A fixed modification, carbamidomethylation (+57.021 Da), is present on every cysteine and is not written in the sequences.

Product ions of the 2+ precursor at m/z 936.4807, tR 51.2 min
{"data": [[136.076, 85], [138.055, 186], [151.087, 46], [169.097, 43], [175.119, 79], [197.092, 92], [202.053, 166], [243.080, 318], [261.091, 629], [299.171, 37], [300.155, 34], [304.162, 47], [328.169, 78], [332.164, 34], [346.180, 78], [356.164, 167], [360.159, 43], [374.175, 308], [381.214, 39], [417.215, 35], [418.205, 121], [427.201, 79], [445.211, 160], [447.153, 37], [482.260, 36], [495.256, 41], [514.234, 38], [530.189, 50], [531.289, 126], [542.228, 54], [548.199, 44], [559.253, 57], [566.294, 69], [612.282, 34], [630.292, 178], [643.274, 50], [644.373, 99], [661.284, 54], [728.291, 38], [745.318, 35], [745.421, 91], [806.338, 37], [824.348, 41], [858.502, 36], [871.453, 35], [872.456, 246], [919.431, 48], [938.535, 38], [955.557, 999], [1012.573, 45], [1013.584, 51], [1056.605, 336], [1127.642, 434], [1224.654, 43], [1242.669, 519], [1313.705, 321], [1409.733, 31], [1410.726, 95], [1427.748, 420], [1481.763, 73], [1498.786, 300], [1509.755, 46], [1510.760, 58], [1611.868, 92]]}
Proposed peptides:
1) [+42.0106]-AM[+15.9949]IANADATPLTLLNER, 70%
Precursor neutral mass: 1870.947 Da
Ions assigned:
| m/z | ion |
|---|---|
| 175.119 | y_1 |
| 197.092 | b_2-CH4SO |
| 243.080 | b_2-H2O |
| 261.091 | b_2 |
| 299.171 | IAN internal |
| 304.162 | y_2 |
| 332.164 | M[+15.9949]IA internal |
| 346.180 | a_3 |
| 356.164 | b_3-H2O |
| 374.175 | b_3 |
| 381.214 | b_4-CH4SO |
| 417.215 | a_4 |
| 418.205 | y_3 |
| 427.201 | b_4-H2O |
| 445.211 | b_4 |
| 495.256 | b_5-CH4SO |
| 531.289 | y_4 |
| 542.228 | b_5-NH3 |
| 559.253 | b_5 |
| 566.294 | b_6-CH4SO |
| 612.282 | b_6-H2O |
| 630.292 | b_6 |
| 644.373 | y_5 |
| 728.291 | b_7-NH3 |
| 745.318 | b_7 |
| 745.421 | y_6 |
| 858.502 | y_7 |
| 938.535 | y_8-NH3 |
| 955.557 | y_8 |
| 1056.605 | y_9 |
| 1127.642 | y_10 |
| 1224.654 | y_11-H2O |
| 1242.669 | y_11 |
| 1313.705 | y_12 |
| 1409.733 | y_13-H2O |
| 1410.726 | y_13-NH3 |
| 1427.748 | y_13 |
| 1481.763 | y_14-NH3 |
| 1498.786 | y_14 |
| 1611.868 | y_15 |

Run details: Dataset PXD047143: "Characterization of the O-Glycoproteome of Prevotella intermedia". The origin of the sample is Prevotella intermedia ATCC 25611 = DSM 20706. The sample: strain: ATCC 25611. The peptides result from digestion with trypsin. The measurements were made on Orbitrap Fusion Lumos.